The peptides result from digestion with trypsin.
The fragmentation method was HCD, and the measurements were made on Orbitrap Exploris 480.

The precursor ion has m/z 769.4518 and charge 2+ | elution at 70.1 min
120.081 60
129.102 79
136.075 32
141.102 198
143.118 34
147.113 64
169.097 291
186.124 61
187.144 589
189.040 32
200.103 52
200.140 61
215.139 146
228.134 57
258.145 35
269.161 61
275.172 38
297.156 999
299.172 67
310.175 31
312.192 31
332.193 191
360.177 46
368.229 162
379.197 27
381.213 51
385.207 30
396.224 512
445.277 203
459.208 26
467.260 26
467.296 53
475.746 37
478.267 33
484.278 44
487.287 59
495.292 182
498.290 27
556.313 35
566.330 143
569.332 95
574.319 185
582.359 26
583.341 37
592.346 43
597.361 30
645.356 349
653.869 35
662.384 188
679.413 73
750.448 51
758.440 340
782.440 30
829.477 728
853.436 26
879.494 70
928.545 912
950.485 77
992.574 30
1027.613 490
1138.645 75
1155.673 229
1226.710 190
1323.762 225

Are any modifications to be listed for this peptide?
No, there is none to report.

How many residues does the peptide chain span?
It has 15 residues.

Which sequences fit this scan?
TLPAQVVALAELGQK - 0.99

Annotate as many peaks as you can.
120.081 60 unassigned
129.102 79 y1-18
136.075 32 unassigned
141.102 198 internal PA-28
143.118 34 unassigned
147.113 64 y1
169.097 291 internal PA
186.124 61 unassigned
187.144 589 a2
189.040 32 unassigned
200.103 52 internal AQ
200.140 61 internal QV-28
215.139 146 b2
228.134 57 internal QV
258.145 35 y2-17
269.161 61 unassigned
275.172 38 y2
297.156 999 internal PAQ
299.172 67 internal AQV
310.175 31 unassigned
312.192 31 b3
332.193 191 y3
360.177 46 unassigned
368.229 162 unassigned
379.197 27 unassigned
381.213 51 unassigned
385.207 30 internal ALAE
396.224 512 internal PAQV
445.277 203 y4
459.208 26 unassigned
467.260 26 unassigned
467.296 53 unassigned
475.746 37 unassigned
478.267 33 unassigned
484.278 44 unassigned
487.287 59 unassigned
495.292 182 internal PAQVV
498.290 27 unassigned
556.313 35 y5-18
566.330 143 internal PAQVVA
569.332 95 y11-18^2
574.319 185 y5
582.359 26 unassigned
583.341 37 unassigned
592.346 43 b6-18
597.361 30 unassigned
645.356 349 y6
653.869 35 y13-17^2
662.384 188 y13^2
679.413 73 unassigned
750.448 51 unassigned
758.440 340 y7
782.440 30 unassigned
829.477 728 y8
853.436 26 unassigned
879.494 70 unassigned
928.545 912 y9
950.485 77 unassigned
992.574 30 unassigned
1027.613 490 y10
1138.645 75 y11-17
1155.673 229 y11
1226.710 190 y12
1323.762 225 y13

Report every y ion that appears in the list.
y1, y2, y3, y4, y5, y6, y7, y8, y9, y10, y11, y12 and y13.

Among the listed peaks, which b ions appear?
b2 and b3.